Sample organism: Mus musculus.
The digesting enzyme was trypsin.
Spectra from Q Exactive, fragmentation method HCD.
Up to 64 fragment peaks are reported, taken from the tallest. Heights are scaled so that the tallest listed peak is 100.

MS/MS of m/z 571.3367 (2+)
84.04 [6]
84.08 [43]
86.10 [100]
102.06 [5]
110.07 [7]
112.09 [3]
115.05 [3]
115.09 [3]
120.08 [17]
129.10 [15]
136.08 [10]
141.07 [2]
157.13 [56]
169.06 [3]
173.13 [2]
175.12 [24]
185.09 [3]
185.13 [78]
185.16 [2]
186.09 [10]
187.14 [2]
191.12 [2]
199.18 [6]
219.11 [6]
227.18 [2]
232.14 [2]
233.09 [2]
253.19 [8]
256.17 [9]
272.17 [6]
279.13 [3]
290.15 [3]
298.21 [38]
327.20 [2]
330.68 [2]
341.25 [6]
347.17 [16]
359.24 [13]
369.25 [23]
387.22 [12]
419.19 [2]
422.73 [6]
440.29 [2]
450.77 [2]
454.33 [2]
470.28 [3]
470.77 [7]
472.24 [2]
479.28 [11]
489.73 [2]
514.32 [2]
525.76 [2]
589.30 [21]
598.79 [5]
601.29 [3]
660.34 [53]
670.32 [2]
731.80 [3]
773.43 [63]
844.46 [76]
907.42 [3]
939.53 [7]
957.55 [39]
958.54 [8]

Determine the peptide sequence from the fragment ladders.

The precursor's neutral mass is 1140.659 Da, given m/z 571.3367 and charge 2+.

Starting from water plus a proton (19.018), the y series reads from the C-terminus:
y1 175.12: +156.10 = R
y2 290.15: +115.03 = D
y3 347.17: +57.02 = G
y? 589.30: +242.13 = maybe E + L/I, or K + N; order not shown
y? 660.34: +71.04 = A
y? 773.43: +113.09 = L/I
y? 844.46: +71.03 = A
y? 957.55: +113.09 = L/I
Last y ion to MH+: 184.12 = maybe A + L/I; order not shown

b series read N-terminus first; origin at a proton (1.007):
b2 185.13: +184.12 = maybe A + L/I; order not shown
b3 298.21: +113.08 = L/I
b4 369.25: +71.04 = A

Sequence with mass gaps: <184.12>LALA<242.13>GDR. Mass does not tell L from I, so L stands for either.

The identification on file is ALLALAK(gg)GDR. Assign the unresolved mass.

Gap 184.12 -> AL (184.121)
Gap 242.13 -> K(gg) (242.138)
The whole peptide comes to 1140.662 Da, against 1140.659 measured.

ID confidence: almost certain, 99%
Identified fragments: y(1) (175.12), y(2) (290.15), y(3) (347.17), y(4) (589.30), y(5) (660.34), y(5)^2 (330.68), y(6) (773.43), y(6)^2 (387.22), y(7) (844.46), y(7)^2 (422.73), y(8) (957.55), y(8)^2 (479.28), b(2) (185.13), b(3) (298.21), b(4) (369.25), y(8)-H2O (939.53), a(2) (157.13), a(4) (341.25), internal-LL-CO (199.18), internal-LL (227.18), internal-ALA (256.17), imm. L/I (86.10), imm. R-NH3 (112.09)